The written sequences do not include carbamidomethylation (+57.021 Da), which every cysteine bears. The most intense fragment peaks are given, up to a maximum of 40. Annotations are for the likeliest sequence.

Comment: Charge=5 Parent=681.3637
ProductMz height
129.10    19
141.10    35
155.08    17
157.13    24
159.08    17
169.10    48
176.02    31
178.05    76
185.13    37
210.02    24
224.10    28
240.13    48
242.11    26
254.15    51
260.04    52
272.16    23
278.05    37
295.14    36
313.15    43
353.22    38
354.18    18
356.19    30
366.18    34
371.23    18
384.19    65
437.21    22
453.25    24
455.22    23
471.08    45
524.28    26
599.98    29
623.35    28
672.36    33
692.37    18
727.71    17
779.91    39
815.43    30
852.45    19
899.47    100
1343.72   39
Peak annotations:
| m/z | ion |
|---|---|
| 1343.72 | y12 |
| 672.36 | y12++ |
| 779.91 | y15++ |
| 815.43 | y16++ |
| 899.47 | y18++ |
| 599.98 | y18+++ |
| 727.71 | y23+++ |
| 185.13 | b2 |
| 272.16 | b3 |
| 371.23 | b4 |
| 129.10 | y1-H2O |
| 254.15 | b3-H2O |
| 353.22 | b4-H2O |
| 157.13 | a2 |
| 224.10 | int. PGS-H2O |
| 240.13 | int. AAP |
| 242.11 | int. PGS |
| 313.15 | int. APGS |
| 354.18 | int. PAGGA |
| 384.19 | int. PGSAA |
| 453.25 | int. PAGGAV |
| 455.22 | int. PAAGSA |
Top candidate: LASVPAGGAVAVSAAPGSAAPAAGSAPAAAEEKKDEKK 0.60
Precursor neutral mass: 3401.782 Da

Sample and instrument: Organism: Homo sapiens. Sample details: material: colon tissue; method: LC-MS/MS, Q Exactive HF. Enzymatic digestion was performed using trypsin. Fragmentation was done with HCD.